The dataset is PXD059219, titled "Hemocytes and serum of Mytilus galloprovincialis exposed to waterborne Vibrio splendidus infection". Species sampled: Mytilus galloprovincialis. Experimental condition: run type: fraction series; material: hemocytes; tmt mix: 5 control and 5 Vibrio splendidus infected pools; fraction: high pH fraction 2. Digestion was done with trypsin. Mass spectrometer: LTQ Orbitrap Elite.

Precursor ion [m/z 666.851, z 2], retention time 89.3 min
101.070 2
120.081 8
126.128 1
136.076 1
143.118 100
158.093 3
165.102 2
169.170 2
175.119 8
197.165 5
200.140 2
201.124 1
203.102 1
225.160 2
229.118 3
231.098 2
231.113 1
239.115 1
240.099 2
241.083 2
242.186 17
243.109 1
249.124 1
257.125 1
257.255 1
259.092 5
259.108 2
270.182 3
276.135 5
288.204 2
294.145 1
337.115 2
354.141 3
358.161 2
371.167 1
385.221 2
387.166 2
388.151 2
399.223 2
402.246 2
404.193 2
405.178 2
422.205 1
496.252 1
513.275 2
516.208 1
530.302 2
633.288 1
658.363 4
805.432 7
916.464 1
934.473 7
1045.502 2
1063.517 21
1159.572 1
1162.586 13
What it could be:
  [Carbamidomethyl]-IVEEFQQNLR, probability 90%
Elemental formula: C58H93N17O19 | Monoisotopic mass: 1331.6834 Da | Intensity explained: 86% | Bonds covered: 9 of 9 | Measured neutral mass: 1331.687 Da | Order taken from the database: none
Identified fragments:
y1: 175.119
y2: 288.204
y3: 402.246
y4: 530.302
y5: 658.363
y6: 805.432
y7: 934.473
y8: 1063.517
y9: 1162.586
b2: 270.182
b3: 399.223
b8: 1045.502
y1-NH3: 158.093
y3-NH3: 385.221
y4-NH3: 513.275
y7-H2O: 916.464
a1: 143.118
a2: 242.186
internal VE-CO: 201.124
internal VE: 229.118
internal EE-CO: 231.098
internal EE-H2O: 241.083
internal QN: 243.109
internal QQ: 257.125
internal EE: 259.092
internal FQ: 276.135
internal VEE: 358.161
internal QQN: 371.167
internal EFQ-H2O: 387.166
internal FQQ: 404.193
internal EFQ: 405.178
imm. Q: 101.070
imm. F: 120.081